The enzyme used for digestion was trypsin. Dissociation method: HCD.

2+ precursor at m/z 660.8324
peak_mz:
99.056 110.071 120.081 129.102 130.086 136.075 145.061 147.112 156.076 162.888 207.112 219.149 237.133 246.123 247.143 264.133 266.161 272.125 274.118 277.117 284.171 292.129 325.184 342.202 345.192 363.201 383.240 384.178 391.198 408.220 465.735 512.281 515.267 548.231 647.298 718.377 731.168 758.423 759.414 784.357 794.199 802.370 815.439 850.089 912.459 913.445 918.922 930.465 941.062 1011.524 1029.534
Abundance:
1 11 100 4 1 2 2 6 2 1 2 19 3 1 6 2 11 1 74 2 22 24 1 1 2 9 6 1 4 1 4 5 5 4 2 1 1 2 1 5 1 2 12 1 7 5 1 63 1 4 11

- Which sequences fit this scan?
  GSFVN[Deamidated]GVFEVHK
ID confidence: 99%

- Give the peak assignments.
  y1 = 147.112, y2 = 284.171, y3 = 383.240, y4 = 512.281, y6 = 758.423, y7 = 815.439, y7 2+ = 408.220, y8 = 930.465, y8 2+ = 465.735, y9 = 1029.534, y9 2+ = 515.267, b2 = 145.061, b3 = 292.129, b4 = 391.198, y1-H2O = 129.102, y1-NH3 = 130.086, y2-H2O = 266.161, y8-H2O = 912.459, y8-NH3 = 913.445, y9-H2O = 1011.524, b3-H2O = 274.118, a3 = 264.133, a4 = 363.201, internal FV-CO = 219.149, internal VH = 237.133, internal FV = 247.143, internal VN[Deamidated]G = 272.125, internal FE = 277.117, imm. H = 110.071, imm. F = 120.081